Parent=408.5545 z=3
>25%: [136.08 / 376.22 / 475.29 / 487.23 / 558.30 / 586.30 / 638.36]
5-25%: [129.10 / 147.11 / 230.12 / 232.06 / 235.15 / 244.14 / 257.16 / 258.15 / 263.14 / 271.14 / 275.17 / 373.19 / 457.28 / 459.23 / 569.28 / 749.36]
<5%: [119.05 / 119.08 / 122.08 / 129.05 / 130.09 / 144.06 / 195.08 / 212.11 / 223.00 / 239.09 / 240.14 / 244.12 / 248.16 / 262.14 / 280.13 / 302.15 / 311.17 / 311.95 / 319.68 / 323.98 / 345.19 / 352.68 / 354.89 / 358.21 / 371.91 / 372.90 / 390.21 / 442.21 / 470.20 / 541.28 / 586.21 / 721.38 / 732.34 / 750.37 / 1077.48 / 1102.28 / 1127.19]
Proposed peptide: RSENVYVTQK
Certainty: confident
PTMs: none
Share of listed intensity explained: 86%
Bond coverage: 8 of 9
Species: Homo sapiens
Order not fixed by the main ion series: R1-S2
Matched peaks: 147.11: y1; 275.17: y2; 376.22: y3; 475.29: y4; 638.36: y5; 319.68: y5 2+; 244.14: b2; 373.19: b3; 487.23: b4; 244.12: b4 2+; 586.30: b5; 749.36: b6; 129.10: y1-H2O; 130.09: y1-NH3; 257.16: y2-H2O; 258.15: y2-NH3; 358.21: y3-H2O; 457.28: y4-H2O; 470.20: b4-NH3; 569.28: b5-NH3; 732.34: b6-NH3; 345.19: a3; 459.23: a4; 558.30: a5; 212.11: internal-TQ-H2O; 230.12: internal-TQ; 235.15: internal-VY-CO; 263.14: internal-VY; 136.08: immonium Y

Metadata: The analysed material came from Homo sapiens. Digestion enzyme: trypsin. MS/MS fragmentation: HCD.